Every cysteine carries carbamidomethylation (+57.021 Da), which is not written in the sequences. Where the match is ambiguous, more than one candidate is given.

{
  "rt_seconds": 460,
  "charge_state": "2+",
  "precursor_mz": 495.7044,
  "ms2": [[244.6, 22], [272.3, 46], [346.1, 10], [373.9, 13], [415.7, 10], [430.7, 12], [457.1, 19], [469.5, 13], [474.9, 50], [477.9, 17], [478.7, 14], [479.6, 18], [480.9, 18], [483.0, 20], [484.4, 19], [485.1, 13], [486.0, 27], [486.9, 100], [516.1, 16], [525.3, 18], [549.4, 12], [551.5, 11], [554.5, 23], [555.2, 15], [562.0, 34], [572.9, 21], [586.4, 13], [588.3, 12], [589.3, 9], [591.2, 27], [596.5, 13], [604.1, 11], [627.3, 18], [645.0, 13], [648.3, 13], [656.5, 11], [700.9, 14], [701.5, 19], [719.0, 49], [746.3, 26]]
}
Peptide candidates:
* DETEEDPR (very strong, 99%)
Mods: none; Precursor mass error: +0.5 ppm; Share of listed intensity explained: 41%; Cleavages seen: 5 of 7; Protein: Succinate--CoA ligase [ADP-forming] subunit beta (sucC, B2UMH5); Location: 241-248; Species: Akkermansia muciniphila; Precursor neutral mass: 989.394 Da
Peak identities: 272.3 is y2; 346.1 is b3; 457.1 is b4-H2O; 474.9 is b4; 486.9 is precursor-H2O^2; 516.1 is y4; 604.1 is b5; 645.0 is y5; 719.0 is b6; 746.3 is y6

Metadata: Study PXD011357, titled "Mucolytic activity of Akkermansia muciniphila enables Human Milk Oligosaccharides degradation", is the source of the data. Organism of origin: Akkermansia muciniphila ATCC BAA-835. Sample details: strain: Muc T (ATCC BAA-835); material: cells; genotype: wild type; medium: basal medium with 0.5% purified mucin; time: 15 h. Digestion protease: trypsin. Instrument: LTQ Orbitrap, CID. The fragment scans are low resolution (about ±0.5 m/z).